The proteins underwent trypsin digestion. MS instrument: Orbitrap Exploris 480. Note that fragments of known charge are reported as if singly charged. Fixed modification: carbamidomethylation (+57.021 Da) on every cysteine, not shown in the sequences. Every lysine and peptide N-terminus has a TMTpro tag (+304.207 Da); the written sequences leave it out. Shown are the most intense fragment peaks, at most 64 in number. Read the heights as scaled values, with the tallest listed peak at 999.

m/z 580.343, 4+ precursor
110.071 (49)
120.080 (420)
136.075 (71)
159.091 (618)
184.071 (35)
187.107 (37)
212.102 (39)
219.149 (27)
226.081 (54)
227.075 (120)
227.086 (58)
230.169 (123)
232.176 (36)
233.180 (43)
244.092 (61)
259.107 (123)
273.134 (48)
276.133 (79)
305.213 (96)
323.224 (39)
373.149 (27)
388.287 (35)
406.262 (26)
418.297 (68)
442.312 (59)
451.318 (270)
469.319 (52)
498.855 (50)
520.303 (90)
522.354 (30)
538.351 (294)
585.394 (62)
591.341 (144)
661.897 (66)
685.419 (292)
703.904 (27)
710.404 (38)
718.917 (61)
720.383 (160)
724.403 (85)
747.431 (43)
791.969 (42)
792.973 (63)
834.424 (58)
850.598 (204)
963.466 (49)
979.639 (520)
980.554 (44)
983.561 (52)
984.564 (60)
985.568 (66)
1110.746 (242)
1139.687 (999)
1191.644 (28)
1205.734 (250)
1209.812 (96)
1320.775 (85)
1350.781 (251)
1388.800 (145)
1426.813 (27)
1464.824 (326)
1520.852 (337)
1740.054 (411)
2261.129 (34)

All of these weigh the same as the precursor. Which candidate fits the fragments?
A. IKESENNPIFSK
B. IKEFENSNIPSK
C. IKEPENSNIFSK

Best fit: C
Match counts for b and y ions: 7 for A, 5 for B and 9 for C.

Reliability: 99%
Peak identities:
979.639,b3+
120.080,imm(F)
1520.852,b8+
538.351,y2+
685.419,y3+
451.318,y1+
1205.734,b5+
850.598,b2+
1388.800,b7-H2O+
305.213,whole tag
418.297,b1+
703.904,b7++